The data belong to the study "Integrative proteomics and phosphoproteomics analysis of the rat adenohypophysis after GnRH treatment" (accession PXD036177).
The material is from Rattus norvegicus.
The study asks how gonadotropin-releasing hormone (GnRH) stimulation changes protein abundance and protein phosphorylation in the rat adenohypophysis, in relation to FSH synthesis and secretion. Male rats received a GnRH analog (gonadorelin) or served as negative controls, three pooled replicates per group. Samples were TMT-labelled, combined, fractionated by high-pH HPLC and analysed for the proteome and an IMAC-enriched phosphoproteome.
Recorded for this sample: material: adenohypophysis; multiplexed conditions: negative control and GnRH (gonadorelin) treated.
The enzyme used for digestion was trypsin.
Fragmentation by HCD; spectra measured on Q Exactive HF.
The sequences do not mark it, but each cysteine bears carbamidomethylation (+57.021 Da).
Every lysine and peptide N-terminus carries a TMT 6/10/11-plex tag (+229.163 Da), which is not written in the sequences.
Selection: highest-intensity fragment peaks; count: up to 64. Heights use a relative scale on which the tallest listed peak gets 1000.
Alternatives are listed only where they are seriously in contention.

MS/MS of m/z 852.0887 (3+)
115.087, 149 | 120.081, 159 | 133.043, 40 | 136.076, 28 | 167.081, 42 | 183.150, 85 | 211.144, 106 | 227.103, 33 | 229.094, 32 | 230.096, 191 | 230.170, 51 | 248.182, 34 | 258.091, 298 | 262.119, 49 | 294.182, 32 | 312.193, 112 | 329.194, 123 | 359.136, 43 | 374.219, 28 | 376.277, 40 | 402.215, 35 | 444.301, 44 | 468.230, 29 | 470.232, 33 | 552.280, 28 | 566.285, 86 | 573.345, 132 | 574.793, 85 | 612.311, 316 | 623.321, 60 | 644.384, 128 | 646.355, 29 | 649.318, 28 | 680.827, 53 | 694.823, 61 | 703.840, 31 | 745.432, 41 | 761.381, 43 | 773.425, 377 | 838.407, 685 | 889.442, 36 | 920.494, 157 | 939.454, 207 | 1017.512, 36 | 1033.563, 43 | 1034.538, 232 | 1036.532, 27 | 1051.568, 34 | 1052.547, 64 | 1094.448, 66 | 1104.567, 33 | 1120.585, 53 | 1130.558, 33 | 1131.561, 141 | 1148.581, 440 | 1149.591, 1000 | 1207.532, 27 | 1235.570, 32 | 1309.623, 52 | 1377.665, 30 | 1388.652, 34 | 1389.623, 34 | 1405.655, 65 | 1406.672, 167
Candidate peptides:
  TLEAEFNNPCPLTPEPGEGPR, confident, 99%
Mods: only the fixed ones | Formula: C108[13C]4H173N28[15N]O37S | Matched intensity: 82% | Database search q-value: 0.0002 | Protein's organism: Rattus norvegicus
Ions assigned:
imm. F: 120.081
imm. C(cam): 133.043
int(PL-CO): 183.150
int(PL): 211.144
int(PE): 227.103
int(NN): 229.094
int(PC-CO): 230.096
cleaved tag: 230.170
int(PC): 258.091
int(FN): 262.119
int(PLT-H2O): 294.182
int(PLT): 312.193
y3: 329.194
b2: 444.301
int(PCPL): 468.230
y9++: 470.232
b3: 573.345
y6: 612.311
b4: 644.384
y13++: 703.840
a5: 745.432
b5: 773.425
y8: 838.407
b6: 920.494
y9: 939.454
b7-NH3: 1017.512
b7: 1034.538
y10: 1052.547
a8: 1120.585
b8-NH3: 1131.561
b8: 1148.581
y11: 1149.591
y12: 1309.623
a10: 1377.665
b10: 1405.655
y13: 1406.672